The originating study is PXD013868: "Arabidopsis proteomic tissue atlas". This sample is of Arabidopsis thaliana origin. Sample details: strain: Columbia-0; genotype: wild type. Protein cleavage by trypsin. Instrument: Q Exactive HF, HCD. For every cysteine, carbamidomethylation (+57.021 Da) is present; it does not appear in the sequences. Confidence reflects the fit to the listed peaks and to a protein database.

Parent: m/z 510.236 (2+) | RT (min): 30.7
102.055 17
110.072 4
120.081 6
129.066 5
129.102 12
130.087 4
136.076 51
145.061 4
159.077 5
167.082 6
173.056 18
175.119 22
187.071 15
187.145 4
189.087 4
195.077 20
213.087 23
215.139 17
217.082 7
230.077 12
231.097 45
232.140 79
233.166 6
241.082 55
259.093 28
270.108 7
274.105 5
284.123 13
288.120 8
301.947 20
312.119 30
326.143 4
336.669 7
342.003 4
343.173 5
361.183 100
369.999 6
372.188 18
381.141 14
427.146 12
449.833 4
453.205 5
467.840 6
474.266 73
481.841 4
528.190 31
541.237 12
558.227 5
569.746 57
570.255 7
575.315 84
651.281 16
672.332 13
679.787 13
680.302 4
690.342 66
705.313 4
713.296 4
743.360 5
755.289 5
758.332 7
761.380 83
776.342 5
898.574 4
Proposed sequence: EEADTLEGR
Probability correct: 0.99
Mods: none
Formula: C40H66N12O19
Cleavages seen: 7 of 8
Precursor neutral mass: 1018.457 Da
Interpreted peaks: a1 = 102.055, AD-CO internal = 159.077, y1 = 175.119, AD internal = 187.071, TL-CO internal = 187.145, DT-CO internal = 189.087, TL internal = 215.139, DT internal = 217.082, a2 = 231.097, y2 = 232.140, b2-H2O = 241.082, b2 = 259.093, ADT-H2O internal = 270.108, ADT internal = 288.120, b3-H2O = 312.119, y6-H2O^2 = 336.669, y3-H2O = 343.173, y3 = 361.183, y7-H2O^2 = 372.188, b4-H2O = 427.146, y4 = 474.266, b5-H2O = 528.190, y5 = 575.315, y6-H2O = 672.332, y6 = 690.342, y7 = 761.380